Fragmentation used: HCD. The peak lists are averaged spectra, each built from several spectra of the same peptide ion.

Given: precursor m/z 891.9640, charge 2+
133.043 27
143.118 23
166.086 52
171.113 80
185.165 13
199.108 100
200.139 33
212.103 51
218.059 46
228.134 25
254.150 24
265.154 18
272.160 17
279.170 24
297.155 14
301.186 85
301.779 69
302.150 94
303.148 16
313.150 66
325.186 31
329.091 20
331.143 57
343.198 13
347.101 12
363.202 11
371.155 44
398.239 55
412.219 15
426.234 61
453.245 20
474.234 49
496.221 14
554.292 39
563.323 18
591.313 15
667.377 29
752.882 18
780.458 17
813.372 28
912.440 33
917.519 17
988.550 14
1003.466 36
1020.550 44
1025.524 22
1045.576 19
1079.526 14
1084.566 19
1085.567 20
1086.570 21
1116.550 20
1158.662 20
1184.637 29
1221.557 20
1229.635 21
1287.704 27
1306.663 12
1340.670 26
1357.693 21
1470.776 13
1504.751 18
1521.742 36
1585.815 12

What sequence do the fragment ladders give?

From precursor m/z 891.9640 and charge 2+, the neutral mass comes to 1781.913 Da.

The y ladder begins at 19.018 (water plus a proton) and is read from the C-terminus:
y1 166.086: +147.068 = F
y2 279.170: +113.084 = L/I
y4 496.221: +217.051 = a gap consistent with C + N
y ion 1003.466: +507.245 = residues not identified by this step
y ion 1116.550: +113.084 = L/I
y ion 1229.635: +113.085 = L/I
y ion 1357.693: +128.058 = Q
y ion 1470.776: +113.083 = L/I
What remains between the final y ion and the whole peptide (MH+)? 312.14 = residues not identified by this step

b ions, from the N-terminus, starting at a proton (1.007):
b2 199.108: +198.101 = a gap consistent with P + T
b3 313.150: +114.042 = N
b4 426.234: +113.084 = L/I
b5 554.292: +128.058 = Q
b6 667.377: +113.085 = L/I
b7 780.458: +113.081 = L/I
b8 917.519: +137.061 = H
b9 988.550: +71.031 = A
b10 1045.576: +57.026 = G
b11 1158.662: +113.086 = L/I
b12 1287.704: +129.042 = E
b14 1504.751: +217.047 = a gap consistent with C + N
Gap from the last b ion to MH+ - H2O: 260.16 = a gap consistent with F + L/I

Result: (198.101 Da)NLQLLHAGLE(217.047 Da)LF, incomplete where a mass is shown. Leu and Ile weigh the same, so both are written L.

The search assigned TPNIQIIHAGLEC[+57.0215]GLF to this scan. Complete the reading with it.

198.101 = TP (calculated 198.100)
217.047 = C[+57.0215]G (calculated 217.052)
Total: 1781.913 Da calculated, 1781.913 Da from the precursor.

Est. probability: 99%
Assigned peaks: 166.086: y1 +F, 279.170: y2 +L, 496.221: y4 +C[+57.0215]G, 1003.466: y9, 1116.550: y10 +I, 1229.635: y11 +I, 1357.693: y12 +Q, 1470.776: y13 +I, 199.108: b2 +TP, 313.150: b3 +N, 426.234: b4 +I, 554.292: b5 +Q, 667.377: b6 +I, 780.458: b7 +I, 917.519: b8 +H, 988.550: b9 +A, 1045.576: b10 +G, 1158.662: b11 +L, 1287.704: b12 +E, 1504.751: b14 +C[+57.0215]G, 752.882: b14^2, 1340.670: y12-NH3, 171.113: a2, 398.239: a4, 325.186: internal PNI, 329.091: internal EC[+57.0215]G-H2O, 331.143: internal C[+57.0215]GL, 347.101: internal EC[+57.0215]G, 453.245: internal PNIQ, 133.043: Imm-C(cam)